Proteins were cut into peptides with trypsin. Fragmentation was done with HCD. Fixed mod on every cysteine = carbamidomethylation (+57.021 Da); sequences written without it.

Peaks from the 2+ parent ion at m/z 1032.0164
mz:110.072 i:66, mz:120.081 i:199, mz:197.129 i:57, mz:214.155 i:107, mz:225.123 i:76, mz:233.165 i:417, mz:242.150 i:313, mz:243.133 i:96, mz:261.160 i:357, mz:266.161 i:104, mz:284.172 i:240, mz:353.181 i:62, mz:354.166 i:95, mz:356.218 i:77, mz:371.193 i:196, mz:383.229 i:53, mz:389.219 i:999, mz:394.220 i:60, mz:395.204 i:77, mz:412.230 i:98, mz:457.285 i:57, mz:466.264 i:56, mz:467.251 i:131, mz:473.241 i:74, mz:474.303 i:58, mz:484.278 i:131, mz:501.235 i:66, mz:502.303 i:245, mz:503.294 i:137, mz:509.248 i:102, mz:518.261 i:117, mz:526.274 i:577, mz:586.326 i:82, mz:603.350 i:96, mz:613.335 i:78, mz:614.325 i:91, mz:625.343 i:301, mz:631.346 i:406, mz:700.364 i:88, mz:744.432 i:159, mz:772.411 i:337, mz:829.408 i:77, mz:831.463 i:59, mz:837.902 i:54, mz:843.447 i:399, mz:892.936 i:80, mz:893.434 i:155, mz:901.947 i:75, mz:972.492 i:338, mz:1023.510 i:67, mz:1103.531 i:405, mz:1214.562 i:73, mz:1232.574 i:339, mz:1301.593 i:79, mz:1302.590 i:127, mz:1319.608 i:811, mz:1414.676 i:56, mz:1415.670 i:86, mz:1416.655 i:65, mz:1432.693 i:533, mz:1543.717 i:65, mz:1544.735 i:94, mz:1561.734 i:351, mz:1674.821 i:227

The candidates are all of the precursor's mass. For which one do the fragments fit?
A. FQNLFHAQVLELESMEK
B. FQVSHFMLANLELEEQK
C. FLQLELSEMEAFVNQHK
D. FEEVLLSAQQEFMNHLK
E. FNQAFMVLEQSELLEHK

Answer: C
Matched ions (b and y): 0 for A, 0 for B, 20 for C, 0 for D and 2 for E.

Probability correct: 0.99
Marked peaks: 110.072 (immonium H); 120.081 (immonium F); 214.155 (int. LQ-CO); 225.123 (int. LE-H2O); 233.165 (a2); 242.150 (int. LQ); 243.133 (int. LE); 261.160 (b2); 266.161 (y2-H2O); 284.172 (y2); 353.181 (int. QLE-H2O); 356.218 (int. LEL); 371.193 (int. QLE); 389.219 (b3); 394.220 (y3-H2O); 395.204 (y3-NH3); 412.230 (y3); 484.278 (int. LQLE); 502.303 (b4); 509.248 (y4-NH3); 526.274 (y4); 603.350 (a5); 613.335 (b5-H2O); 614.325 (b5-NH3); 625.343 (y5); 631.346 (b5); 744.432 (b6); 772.411 (y6); 829.408 (y14-NH3++); 831.463 (b7); 843.447 (y7); 892.936 (y15-H2O++); 893.434 (y15-NH3++); 901.947 (y15++); 972.492 (y8); 1023.510 (p-NH3++); 1103.531 (y9); 1214.562 (y10-H2O); 1232.574 (y10); 1301.593 (y11-H2O); 1302.590 (y11-NH3); 1319.608 (y11); 1414.676 (y12-H2O); 1415.670 (y12-NH3); 1432.693 (y12); 1543.717 (y13-H2O); 1561.734 (y13); 1674.821 (y14)